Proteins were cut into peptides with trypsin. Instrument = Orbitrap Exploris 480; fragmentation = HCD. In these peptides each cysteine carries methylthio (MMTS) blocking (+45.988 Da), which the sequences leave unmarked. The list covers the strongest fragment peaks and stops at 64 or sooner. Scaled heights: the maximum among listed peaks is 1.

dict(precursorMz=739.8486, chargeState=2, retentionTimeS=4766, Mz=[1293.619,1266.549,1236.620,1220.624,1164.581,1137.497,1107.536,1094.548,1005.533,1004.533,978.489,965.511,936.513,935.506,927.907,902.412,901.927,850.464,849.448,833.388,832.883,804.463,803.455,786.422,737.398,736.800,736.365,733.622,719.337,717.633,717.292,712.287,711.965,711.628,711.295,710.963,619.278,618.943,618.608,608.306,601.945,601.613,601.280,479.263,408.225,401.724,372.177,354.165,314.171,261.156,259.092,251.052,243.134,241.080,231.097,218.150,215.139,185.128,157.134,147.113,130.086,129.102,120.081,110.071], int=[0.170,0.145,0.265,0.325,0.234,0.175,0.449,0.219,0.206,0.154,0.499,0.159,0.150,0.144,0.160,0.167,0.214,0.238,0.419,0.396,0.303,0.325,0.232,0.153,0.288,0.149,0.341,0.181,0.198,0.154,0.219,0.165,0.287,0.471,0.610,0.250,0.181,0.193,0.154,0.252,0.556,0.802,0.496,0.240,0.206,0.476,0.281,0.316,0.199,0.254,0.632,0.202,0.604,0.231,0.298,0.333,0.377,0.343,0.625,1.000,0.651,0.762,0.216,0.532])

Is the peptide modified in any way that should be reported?
Negative.

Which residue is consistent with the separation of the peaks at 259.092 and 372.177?
Gap: 113.085 | Match: leucine or isoleucine (L/I) | Residue mass: 113.084

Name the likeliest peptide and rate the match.
EELEELQEAFNK
Probability correct: 90%

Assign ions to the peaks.
120.081: Imm-F
129.102: y1-H2O
130.086: y1-NH3
147.113: y1
231.097: a2
241.080: b2-H2O
259.092: b2
261.156: y2
354.165: b3-H2O
372.177: b3
408.225: y3
479.263: y4
608.306: y5
719.337: y6-NH3
736.365: y6
849.448: y7
978.489: y8
1107.536: y9
1220.624: y10
Likely also present: LEAAEDIAYQLSR, 2+, precursor 739.89. Ions: b2 243.134, b3 314.171, y6 737.398, y8 965.511, y9 1094.548, y11 1236.620